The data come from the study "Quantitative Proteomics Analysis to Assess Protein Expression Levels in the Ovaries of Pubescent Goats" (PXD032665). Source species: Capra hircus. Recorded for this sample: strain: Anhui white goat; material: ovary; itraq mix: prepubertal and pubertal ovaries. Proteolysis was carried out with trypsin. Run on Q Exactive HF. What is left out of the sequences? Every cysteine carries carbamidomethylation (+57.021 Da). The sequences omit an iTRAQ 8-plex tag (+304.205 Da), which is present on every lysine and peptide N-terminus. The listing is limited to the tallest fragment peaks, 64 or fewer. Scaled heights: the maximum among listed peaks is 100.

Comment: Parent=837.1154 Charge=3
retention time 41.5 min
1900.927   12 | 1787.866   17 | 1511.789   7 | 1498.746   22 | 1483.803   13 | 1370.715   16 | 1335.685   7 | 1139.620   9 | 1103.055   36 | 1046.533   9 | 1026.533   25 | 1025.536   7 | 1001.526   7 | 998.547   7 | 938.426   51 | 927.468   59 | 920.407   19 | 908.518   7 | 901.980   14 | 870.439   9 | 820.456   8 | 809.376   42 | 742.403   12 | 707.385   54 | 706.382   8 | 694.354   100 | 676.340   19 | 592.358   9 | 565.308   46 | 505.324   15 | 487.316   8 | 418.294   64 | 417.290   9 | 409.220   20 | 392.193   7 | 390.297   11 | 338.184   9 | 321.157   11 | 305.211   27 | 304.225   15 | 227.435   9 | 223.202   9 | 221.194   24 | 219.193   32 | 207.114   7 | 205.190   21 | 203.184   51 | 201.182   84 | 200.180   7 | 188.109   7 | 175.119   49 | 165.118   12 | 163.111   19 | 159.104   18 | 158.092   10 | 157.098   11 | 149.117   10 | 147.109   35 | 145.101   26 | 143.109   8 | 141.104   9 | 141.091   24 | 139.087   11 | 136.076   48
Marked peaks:
- y1 +R, 175.119
- y2 +Y, 338.184
- y3 +A, 409.220
- y5 +GV, 565.308
- y6 +E, 694.354
- y7 +D, 809.376
- y8 +E, 938.426
- y9 +K, 1370.715
- y10 +L, 1483.803
- y10^2+, 742.403
- y12^2+ +GV, 820.456
- y13^2+ +Y, 901.980
- y16^2+ +SSD, 1046.533
- b1 +L, 418.294
- b2 +S, 505.324
- b3 +S, 592.358
- b4 +D, 707.385
- b5 +Y, 870.439
- b6 +G, 927.468
- b7 +V, 1026.533
- b8 +L, 1139.620
- b11^2+ +KED, 908.518
- b13^2+ +EG, 1001.526
- y1-NH3, 158.092
- y2-NH3, 321.157
- y3-NH3, 392.193
- y6-H2O, 676.340
- y8-H2O, 920.407
- y14-NH3, 1900.927
- b2-H2O, 487.316
- a1, 390.297
- a7, 998.547
- internal-GV, 157.098
- Imm-Y, 136.076
- tag ion, 305.211
Sequence: LSSDYGVLKEDEGVAYR
Confidence: 0.99
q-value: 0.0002
Observed mass: 2508.324 Da
Stretches of unproven order: none